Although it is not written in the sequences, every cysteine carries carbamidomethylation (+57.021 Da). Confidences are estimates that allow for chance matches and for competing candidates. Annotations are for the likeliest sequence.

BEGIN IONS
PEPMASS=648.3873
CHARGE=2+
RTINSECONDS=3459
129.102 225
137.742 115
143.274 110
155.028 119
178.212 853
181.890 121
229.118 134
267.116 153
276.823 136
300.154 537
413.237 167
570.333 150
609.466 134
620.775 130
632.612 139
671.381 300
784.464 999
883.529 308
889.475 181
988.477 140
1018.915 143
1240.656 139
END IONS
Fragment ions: 570.333 (y6) | 671.381 (y7 +T) | 784.464 (y8 +L) | 883.529 (y9 +V) | 229.118 (b2 +LD) | 300.154 (b3 +A) | 413.237 (b4 +L)
Hits:
1. LDALVLTALGGPR, probability 0.99
PTMs: none; Chemical formula: C58H102N16O17; Calculated mass: 1294.7609 Da; Error: -0.6 ppm; Explained intensity: 48%; Backbone bonds with an ion: 6 of 12; Source protein: Short-chain dehydrogenase/reductase SDR (MSMEI_0515, I7G1Z1); Organism: Mycolicibacterium smegmatis; Precursor neutral mass: 1294.760 Da; Order taken from the database: L1-D2, A8-R13

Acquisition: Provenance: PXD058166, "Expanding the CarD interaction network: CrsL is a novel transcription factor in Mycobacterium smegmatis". The sample comes from Mycolicibacterium smegmatis. The sample: material: cells; genotype: CarD-FLAG; treatment: anhydrotetracycline induction; dose: 1 ng/mL anhydrotetracycline; time: stationary phase (24 h); medium: Middlebrook 7H9 with 0.2% glycerol and 0.05% Tween 80; extract: anti-FLAG immunoprecipitation eluate. Enzymatic digestion was performed using trypsin. Which instrument and fragmentation? Orbitrap Fusion Lumos and HCD.